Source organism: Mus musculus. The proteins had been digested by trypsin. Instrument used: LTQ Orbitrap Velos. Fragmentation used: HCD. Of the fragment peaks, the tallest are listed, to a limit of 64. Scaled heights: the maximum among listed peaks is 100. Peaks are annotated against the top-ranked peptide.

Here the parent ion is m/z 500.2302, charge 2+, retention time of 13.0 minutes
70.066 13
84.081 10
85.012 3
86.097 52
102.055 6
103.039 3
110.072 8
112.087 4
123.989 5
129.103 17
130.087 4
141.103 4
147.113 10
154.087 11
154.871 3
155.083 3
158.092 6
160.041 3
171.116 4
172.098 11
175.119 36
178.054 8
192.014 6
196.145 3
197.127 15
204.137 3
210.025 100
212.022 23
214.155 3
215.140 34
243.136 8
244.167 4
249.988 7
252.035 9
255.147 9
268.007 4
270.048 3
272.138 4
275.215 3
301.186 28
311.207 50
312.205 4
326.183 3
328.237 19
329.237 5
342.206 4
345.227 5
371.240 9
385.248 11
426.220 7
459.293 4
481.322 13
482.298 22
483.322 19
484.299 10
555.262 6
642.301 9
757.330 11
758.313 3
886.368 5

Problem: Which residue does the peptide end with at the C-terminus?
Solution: Arginine (R)

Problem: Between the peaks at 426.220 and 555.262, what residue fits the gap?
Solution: With a residue mass of 129.043, glutamate (E) matches the gap of 129.042.

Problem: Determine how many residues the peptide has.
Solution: The peptide is 8 residues long.

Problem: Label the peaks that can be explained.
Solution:
| m/z | ion |
|---|---|
| 86.097 | imm. L/I |
| 102.055 | imm. E |
| 110.072 | imm. H |
| 112.087 | imm. R-NH3 |
| 158.092 | y1-NH3 |
| 175.119 | y1 |
| 215.140 | a2 |
| 243.136 | b2 |
| 426.220 | y3 |
| 555.262 | y4 |
| 642.301 | y5 |
| 757.330 | y6 |
| 886.368 | y7 |

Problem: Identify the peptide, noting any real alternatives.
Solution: LEDSENHR
Confidence in the match: 99%
Close rivals: none in contention

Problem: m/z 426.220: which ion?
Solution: m/z 426.220, ion y3, the last 3 residues (NHR), charge 1+.

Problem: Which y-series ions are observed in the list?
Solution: y1, y3, y4, y5, y6 and y7.

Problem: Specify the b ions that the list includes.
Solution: b2.

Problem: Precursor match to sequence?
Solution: From the calculated m/z, 500.2281, an error of +4.1 ppm follows.